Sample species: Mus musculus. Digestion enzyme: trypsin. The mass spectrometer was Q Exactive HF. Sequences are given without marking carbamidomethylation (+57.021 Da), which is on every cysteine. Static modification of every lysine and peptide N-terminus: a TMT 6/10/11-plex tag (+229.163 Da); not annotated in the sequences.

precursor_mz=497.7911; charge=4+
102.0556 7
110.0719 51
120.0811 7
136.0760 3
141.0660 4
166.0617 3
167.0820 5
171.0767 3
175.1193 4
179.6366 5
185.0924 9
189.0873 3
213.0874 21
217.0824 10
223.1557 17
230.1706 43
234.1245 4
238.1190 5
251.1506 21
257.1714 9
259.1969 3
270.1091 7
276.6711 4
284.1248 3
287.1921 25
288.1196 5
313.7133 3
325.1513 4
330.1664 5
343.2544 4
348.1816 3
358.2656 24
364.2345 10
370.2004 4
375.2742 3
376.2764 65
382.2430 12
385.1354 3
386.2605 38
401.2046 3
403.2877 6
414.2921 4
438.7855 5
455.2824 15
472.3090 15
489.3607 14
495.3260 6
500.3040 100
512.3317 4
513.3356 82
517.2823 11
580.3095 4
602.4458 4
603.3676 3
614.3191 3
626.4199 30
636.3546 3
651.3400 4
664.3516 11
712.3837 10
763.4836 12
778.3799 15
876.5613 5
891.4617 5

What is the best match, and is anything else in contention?
GVNPDASEILHIHK (99%)

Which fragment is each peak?
500.3040 b3; 513.3356 y2; 376.2764 y1; 110.0719 immonium H; 230.1706 cleaved tag; 386.2605 b2; 626.4199 y3; 287.1921 b1; 358.2656 a2; 251.1506 internal-LH; 213.0874 internal-PD; 223.1557 internal-LH-CO; 472.3090 a3; 763.4836 y4; 382.2430 y4++; 712.3837 b5; 217.0824 internal-SE; 364.2345 internal-ILH; 185.0924 internal-PD-CO; 257.1714 y2++; 270.1091 internal-ASE-H2O; 102.0556 immonium E; 495.3260 y6++; 330.1664 internal-SEI; 288.1196 internal-ASE; 876.5613 y5; 438.7855 y5++; 259.1969 a1; 284.1248 internal-PDA; 189.0873 internal-SE-CO; 603.3676 y8++; 313.7133 y3++; 401.2046 internal-ASEI

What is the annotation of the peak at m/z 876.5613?
For m/z 876.5613, the assignment is y5: the last 5 residues (LHIHK), charge 1+.